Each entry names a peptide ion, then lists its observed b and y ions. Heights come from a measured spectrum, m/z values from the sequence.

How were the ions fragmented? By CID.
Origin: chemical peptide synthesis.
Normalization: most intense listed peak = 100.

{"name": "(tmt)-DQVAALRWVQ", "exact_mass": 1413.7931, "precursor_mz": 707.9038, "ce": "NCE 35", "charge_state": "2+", "mz": [246.145, 345.197, 473.256, 492.295, 572.324, 585.335, 588.325, 634.869, 643.361, 701.409, 714.398, 772.446, 827.482, 843.484, 942.552, 983.584, 1070.611, 1169.663, 1268.731], "intensity": [3, 56, 47, 100, 55, 83, 16, 81, 55, 9, 45, 17, 44, 64, 36, 14, 71, 6, 6], "ann": ["y2+", "b1+", "b2+", "b7++", "b3+", "b8++", "y4+", "b9++", "b4+", "y5+", "b5+", "y6+", "b6+", "y7+", "y8+", "b7+", "y9+", "b8+", "b9+"]}

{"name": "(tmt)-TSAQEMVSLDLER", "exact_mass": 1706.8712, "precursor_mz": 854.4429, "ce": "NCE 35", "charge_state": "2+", "mz": [304.162, 331.218, 416.232, 417.246, 418.250, 489.287, 532.273, 546.274, 610.303, 617.346, 645.357, 689.338, 732.389, 746.388, 831.457, 877.429, 962.498, 976.497, 1063.529, 1091.540, 1176.613, 1219.599, 1290.636, 1291.640, 1377.668, 1404.724, 1533.767], "intensity": [2, 10, 2, 65, 25, 20, 11, 4, 3, 23, 5, 3, 31, 62, 29, 46, 39, 56, 17, 20, 12, 18, 24, 100, 33, 11, 22], "ann": ["y2+", "b1+", "y7++", "y3+", "b2+", "b3+", "y4+", "y9++", "y10++", "b4+", "y5+", "y12++", "y6+", "b5+", "y7+", "b6+", "y8+", "b7+", "b8+", "y9+", "b9+", "y10+", "y11+", "b10+", "y12+", "b11+", "b12+"]}

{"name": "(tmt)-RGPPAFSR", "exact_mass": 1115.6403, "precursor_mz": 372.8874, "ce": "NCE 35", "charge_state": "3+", "mz": [131.579, 175.119, 193.639, 205.113, 222.150, 262.151, 270.676, 289.158, 319.203, 337.685, 354.721, 366.195, 386.271, 409.219, 428.256, 443.293, 471.772, 480.257, 577.309, 674.362, 708.435, 731.383], "intensity": [4, 16, 21, 1, 16, 31, 9, 7, 9, 24, 21, 19, 5, 53, 27, 12, 39, 100, 40, 13, 1, 4], "ann": ["y2++", "y1+", "b1++", "y3++", "b2++", "y2+", "b3++", "y5++", "b4++", "y6++", "b5++", "y7++", "b1+", "y3+", "b6++", "b2+", "b7++", "y4+", "y5+", "y6+", "b5+", "y7+"]}

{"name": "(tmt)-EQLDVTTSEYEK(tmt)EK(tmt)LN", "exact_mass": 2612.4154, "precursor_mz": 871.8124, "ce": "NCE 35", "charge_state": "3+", "mz": [359.213, 487.271, 545.355, 600.355, 603.403, 609.877, 691.408, 715.382, 732.445, 755.930, 799.445, 814.451, 849.969, 900.493, 915.498, 941.496, 950.027, 1006.017, 1007.541, 1016.546, 1064.083, 1089.703, 1103.578, 1128.112, 1184.646, 1218.746, 1232.621, 1381.809, 1395.684, 1510.852, 1524.727, 1597.884, 1698.931], "intensity": [11, 17, 16, 15, 11, 4, 24, 90, 7, 4, 9, 29, 11, 8, 10, 100, 47, 40, 16, 5, 12, 4, 3, 13, 19, 6, 15, 4, 4, 1, 12, 1, 1], "ann": ["b1+", "b2+", "y5++", "b3+", "y3+", "y6++", "y7++", "b4+", "y4+", "y8++", "y9++", "b5+", "y10++", "y11++", "b6+", "b12++", "y12++", "b13++", "y13++", "b7+", "y14++", "y5+", "b8+", "y15++", "b14++", "y6+", "b9+", "y7+", "b10+", "y8+", "b11+", "y9+", "y10+"]}

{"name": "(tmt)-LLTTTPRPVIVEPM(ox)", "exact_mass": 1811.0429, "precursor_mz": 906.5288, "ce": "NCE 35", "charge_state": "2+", "mz": [263.106, 343.254, 456.338, 557.386, 658.434, 661.424, 710.958, 759.481, 775.479, 824.006, 856.534, 1012.635, 1053.576, 1154.624, 1208.756, 1255.672, 1321.840, 1356.719, 1420.909, 1469.803, 1549.952], "intensity": [2, 8, 8, 6, 4, 6, 8, 11, 100, 9, 4, 4, 8, 4, 2, 4, 4, 6, 8, 6, 21], "ann": ["y2+", "b1+", "b2+", "b3+", "b4+", "b10++", "b11++", "b5+", "b12++", "b13++", "b6+", "b7+", "y9+", "y10+", "b9+", "y11+", "b10+", "y12+", "b11+", "y13+", "b12+"]}

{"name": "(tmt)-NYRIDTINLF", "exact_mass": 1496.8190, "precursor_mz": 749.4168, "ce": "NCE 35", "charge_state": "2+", "mz": [279.170, 344.213, 393.213, 446.248, 496.772, 506.297, 507.276, 553.314, 607.345, 610.335, 663.378, 666.877, 722.372, 891.489, 991.557, 992.536, 1105.620, 1154.620, 1219.663, 1332.747], "intensity": [1, 3, 1, 52, 6, 1, 2, 8, 2, 100, 3, 83, 8, 13, 1, 3, 6, 2, 7, 1], "ann": ["y2+", "b1+", "y3+", "b5++", "b6++", "y4+", "b2+", "b7++", "y5+", "b8++", "b3+", "b9++", "y6+", "b5+", "y8+", "b6+", "b7+", "y9+", "b8+", "b9+"]}

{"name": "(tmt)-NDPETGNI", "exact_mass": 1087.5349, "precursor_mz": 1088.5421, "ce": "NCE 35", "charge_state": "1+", "mz": [344.213, 459.240, 556.293, 630.309, 685.335, 745.336, 786.383, 843.405, 957.448], "intensity": [8, 100, 1, 10, 16, 1, 8, 8, 32], "ann": ["b1+", "b2+", "b3+", "y6+", "b4+", "y7+", "b5+", "b6+", "b7+"]}